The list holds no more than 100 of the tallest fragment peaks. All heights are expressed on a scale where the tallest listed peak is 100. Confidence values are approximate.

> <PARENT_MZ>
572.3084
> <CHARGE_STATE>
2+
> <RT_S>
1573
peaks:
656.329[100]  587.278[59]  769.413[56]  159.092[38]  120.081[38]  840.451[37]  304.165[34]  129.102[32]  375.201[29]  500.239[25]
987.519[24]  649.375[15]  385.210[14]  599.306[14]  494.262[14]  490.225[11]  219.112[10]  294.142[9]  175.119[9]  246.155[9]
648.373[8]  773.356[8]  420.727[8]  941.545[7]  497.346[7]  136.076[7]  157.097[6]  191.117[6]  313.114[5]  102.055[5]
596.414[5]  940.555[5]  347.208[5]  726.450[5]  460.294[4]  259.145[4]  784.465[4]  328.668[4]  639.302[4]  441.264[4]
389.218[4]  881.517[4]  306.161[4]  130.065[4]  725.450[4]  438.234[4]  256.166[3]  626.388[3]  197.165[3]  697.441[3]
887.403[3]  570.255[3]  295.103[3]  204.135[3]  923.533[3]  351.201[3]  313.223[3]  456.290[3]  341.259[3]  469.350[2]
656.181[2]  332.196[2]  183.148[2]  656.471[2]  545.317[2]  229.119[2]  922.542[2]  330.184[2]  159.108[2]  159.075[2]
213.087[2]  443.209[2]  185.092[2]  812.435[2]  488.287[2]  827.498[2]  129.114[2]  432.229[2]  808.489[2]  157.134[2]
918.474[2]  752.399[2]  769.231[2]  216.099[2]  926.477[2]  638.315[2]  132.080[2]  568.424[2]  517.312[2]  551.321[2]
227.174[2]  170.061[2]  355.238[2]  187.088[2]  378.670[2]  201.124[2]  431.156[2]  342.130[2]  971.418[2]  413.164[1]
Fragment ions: y6 656.329, y7 769.413, Imm-F 120.081, y8 840.451, b3 304.165, a2 129.102, b4 375.201, y4 500.239, y9 987.519, y7^2+ 385.210, y5 599.306, y9^2+ 494.262, internal FA 219.112, y1 175.119, y8^2+ 420.727, b2 157.097, internal FA-CO 191.117, a4 347.208, a5 460.294, y6^2+ 328.668, y6-NH3 639.302, internal FALG 389.218, y2 306.161, internal FAL 332.196, b5 488.287, Imm-R 129.114
Top hit: GVFALGVGHMR, probability 99%
Elemental formula: C51H82N16O12S
Cleavages seen: 8 of 10
Source protein: Siroheme decarboxylase (Amuc_0542, B2UP10)
Protein positions: 155-165
Measured neutral mass: 1142.602 Da
Probable second peptide in the scan: KIVGVVETNWPDEAR, charge 3, m/z 571.64; its peaks: y2 246.155, y4 490.225, b5 497.346, y5 587.278, b6 596.414, b7 725.450, y6 773.356, y7 887.403

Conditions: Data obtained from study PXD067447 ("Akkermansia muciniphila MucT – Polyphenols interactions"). Sample organism: Akkermansia muciniphila ATCC BAA-835. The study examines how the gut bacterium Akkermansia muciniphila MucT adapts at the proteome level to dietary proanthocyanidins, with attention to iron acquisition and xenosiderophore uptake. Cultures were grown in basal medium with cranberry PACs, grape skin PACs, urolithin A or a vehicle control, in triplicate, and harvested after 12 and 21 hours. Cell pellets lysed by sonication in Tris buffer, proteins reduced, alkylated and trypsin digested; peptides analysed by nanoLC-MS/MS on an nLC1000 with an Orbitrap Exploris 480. The proteins had been digested by trypsin. Recorded with HCD fragmentation (instrument: Orbitrap Exploris 480).